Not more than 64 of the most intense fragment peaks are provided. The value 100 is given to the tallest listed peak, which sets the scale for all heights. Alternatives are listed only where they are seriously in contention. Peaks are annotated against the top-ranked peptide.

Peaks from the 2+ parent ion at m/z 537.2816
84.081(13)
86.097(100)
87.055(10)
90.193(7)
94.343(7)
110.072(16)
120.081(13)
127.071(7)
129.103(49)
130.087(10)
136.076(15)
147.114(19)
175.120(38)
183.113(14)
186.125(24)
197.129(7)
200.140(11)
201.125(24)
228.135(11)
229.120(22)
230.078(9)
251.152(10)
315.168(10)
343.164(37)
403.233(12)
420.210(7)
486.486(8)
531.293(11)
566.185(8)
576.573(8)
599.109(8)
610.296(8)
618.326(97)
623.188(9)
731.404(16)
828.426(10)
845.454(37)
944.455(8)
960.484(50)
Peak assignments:
86.10: L/I immonium
87.06: N immonium
175.12: y(1)+
200.14: internal NI-CO
201.13: a(2)+
228.14: internal NI
229.12: b(2)+
230.08: internal DN
315.17: a(3)+
343.16: b(3)+
403.23: y(3)+
531.29: y(4)+
618.33: y(5)+
731.40: y(6)+
828.43: y(7)-NH3+
845.45: y(7)+
960.48: y(8)+
Peptide call: IDNISQIDR
Match confidence: 0.99
Not ruled out: n/a
Formula: C44H76N14O17
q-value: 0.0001
From protein: UDP-N-acetylglucosamine 1-carboxyvinyltransferase (murA, A0A2G9IGI1)
Residues: 407-415
Protein's organism: Prevotella intermedia
Precursor neutral mass: 1072.549 Da
Stretches of unproven order: I7-D8

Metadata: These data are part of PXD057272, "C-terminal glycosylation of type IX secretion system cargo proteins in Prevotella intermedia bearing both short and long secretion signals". The sample is from Prevotella intermedia ATCC 25611 = DSM 20706. Sample conditions: strain: ATCC 25611; medium: brain-heart infusion and tryptic soy broth with hemin, vitamin K and cysteine; time: 24 h growth. Proteolysis: trypsin. Acquisition instrument: Orbitrap Fusion Lumos.